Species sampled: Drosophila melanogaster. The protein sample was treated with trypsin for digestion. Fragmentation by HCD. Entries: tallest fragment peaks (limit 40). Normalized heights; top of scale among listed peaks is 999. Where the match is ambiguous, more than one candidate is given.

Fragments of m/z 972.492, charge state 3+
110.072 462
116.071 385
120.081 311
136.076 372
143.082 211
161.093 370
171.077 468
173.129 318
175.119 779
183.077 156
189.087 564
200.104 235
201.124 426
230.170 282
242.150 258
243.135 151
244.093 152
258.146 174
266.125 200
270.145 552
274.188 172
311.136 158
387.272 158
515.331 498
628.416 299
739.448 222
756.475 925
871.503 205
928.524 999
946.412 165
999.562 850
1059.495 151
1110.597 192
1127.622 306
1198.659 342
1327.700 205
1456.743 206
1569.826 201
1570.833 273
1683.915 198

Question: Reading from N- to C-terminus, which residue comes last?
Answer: Arginine, R.

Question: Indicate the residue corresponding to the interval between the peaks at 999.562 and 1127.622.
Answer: The peaks are 128.060 apart, matching glutamine (Q) with residue mass 128.059.

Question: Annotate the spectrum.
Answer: 175.119 = y1, 274.188 = y2, 387.272 = y3, 515.331 = y5, 628.416 = y6, 756.475 = y7, 871.503 = y8, 928.524 = y9, 999.562 = y10, 1127.622 = y11, 1198.659 = y12, 1327.700 = y13, 1456.743 = y14, 1569.826 = y15, 189.087 = b2, 739.448 = y7-NH3, 1110.597 = y11-NH3, 171.077 = b2-H2O, 270.145 = b3-H2O, 161.093 = a2, 173.129 = internal TV-CO, 200.104 = internal AQ, 201.124 = internal TV, 242.150 = internal QI, 243.135 = internal LE, 244.093 = internal DQ, 258.146 = internal VTG, 266.125 = internal HQ, 110.072 = imm(H), 120.081 = imm(F), 1570.833 = y15 13C

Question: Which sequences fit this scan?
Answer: STVTGVEM(+15.99)FHQILEEAQAGDQLGALVR
Certainty: highly likely
Close rivals: STVTGVEMFH(+15.99)QILEEAQAGDQLGALVR - less likely

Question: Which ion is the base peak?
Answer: For m/z 928.524, the assignment is y9: the last 9 residues (GDQLGALVR), charge 1+.

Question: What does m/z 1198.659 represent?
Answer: The identity of the m/z 1198.659 peak is y12: the last 12 residues (AQAGDQLGALVR), charge 1+.

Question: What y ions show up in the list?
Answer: y1, y2, y3, y5, y6, y7, y8, y9, y10, y11, y12, y13, y14 and y15.